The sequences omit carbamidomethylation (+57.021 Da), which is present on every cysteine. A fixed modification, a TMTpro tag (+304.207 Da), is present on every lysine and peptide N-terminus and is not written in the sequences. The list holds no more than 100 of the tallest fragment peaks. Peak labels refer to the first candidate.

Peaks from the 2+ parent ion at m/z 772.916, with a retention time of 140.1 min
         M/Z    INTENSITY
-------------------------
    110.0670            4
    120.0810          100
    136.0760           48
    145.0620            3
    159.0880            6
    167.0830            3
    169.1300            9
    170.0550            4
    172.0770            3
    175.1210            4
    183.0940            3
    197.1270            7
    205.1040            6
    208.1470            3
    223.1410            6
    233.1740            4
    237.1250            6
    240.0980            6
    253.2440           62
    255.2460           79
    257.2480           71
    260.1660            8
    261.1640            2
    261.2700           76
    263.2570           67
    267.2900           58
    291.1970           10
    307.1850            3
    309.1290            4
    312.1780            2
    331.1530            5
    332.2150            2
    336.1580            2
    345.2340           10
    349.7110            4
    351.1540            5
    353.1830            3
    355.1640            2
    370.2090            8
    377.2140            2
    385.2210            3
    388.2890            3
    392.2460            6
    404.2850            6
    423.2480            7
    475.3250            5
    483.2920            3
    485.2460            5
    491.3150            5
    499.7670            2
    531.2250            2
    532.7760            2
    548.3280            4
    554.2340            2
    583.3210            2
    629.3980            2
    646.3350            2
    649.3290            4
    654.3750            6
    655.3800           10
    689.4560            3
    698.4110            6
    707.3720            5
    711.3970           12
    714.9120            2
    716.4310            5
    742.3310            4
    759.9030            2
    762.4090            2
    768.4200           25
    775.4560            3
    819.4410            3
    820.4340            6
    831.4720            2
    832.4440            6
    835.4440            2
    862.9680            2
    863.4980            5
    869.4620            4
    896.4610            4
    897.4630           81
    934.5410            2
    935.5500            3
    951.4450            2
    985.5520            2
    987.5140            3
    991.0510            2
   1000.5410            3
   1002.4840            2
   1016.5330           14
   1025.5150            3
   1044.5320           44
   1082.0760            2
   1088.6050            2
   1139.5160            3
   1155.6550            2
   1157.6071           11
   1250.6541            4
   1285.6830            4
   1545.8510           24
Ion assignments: 120.08 immonium F | 136.08 immonium Y | 370.21 y3-H2O | 392.25 b1 | 483.29 y4-H2O | 491.32 b2 | 654.38 b3 | 711.40 b4 | 768.42 b5 | 869.46 a6 | 897.46 b6 | 1016.53 a7 | 1044.53 b7 | 1157.61 b8 | 1285.68 b9
Assignment: SVYGGEFIQQL
Posterior probability: 99%
Modifications: only the fixed ones | Chemical formula: C65[13C]7H110N14[15N]2O21 | Calculated mass: 1543.8207 Da | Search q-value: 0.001 | Species: Cricetulus griseus | Precursor neutral mass: 1543.817 Da | Peptide ends: one end was not made by the enzyme

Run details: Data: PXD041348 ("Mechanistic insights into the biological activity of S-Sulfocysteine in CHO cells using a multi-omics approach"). The sample was sourced from Cricetulus griseus. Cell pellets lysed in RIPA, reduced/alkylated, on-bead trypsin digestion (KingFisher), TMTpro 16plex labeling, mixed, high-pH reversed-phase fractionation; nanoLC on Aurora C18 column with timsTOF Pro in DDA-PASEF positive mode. The peptides come from proteins digested with trypsin. Spectra were acquired on timsTOF Pro.